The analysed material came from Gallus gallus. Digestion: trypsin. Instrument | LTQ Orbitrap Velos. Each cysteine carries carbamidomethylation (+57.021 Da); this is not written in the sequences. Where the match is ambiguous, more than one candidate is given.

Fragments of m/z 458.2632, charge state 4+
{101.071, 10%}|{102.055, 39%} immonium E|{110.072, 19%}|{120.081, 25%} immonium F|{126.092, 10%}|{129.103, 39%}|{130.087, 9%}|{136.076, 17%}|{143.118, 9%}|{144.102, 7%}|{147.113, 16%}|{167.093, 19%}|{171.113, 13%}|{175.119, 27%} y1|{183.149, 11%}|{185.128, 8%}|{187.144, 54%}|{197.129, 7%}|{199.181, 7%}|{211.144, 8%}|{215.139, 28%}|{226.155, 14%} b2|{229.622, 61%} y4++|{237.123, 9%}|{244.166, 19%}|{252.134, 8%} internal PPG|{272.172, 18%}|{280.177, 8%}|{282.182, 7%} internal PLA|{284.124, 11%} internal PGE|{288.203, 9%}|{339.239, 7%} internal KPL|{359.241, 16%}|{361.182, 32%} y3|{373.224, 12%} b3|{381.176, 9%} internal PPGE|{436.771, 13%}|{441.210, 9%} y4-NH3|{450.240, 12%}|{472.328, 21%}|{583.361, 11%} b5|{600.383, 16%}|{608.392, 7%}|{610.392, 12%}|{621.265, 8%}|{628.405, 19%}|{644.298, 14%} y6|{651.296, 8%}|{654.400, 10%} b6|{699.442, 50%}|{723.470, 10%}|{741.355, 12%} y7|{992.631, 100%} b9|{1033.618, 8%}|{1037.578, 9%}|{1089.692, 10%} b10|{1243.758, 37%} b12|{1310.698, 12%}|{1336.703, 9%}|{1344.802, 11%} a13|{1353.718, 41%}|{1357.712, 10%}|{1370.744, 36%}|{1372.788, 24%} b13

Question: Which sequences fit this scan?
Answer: KPFPLAKPLPPGEPGER - 99%

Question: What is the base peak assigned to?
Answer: The peak at m/z 992.631 comes from b9, that is, the first 9 residues (KPFPLAKPL), charge 1+.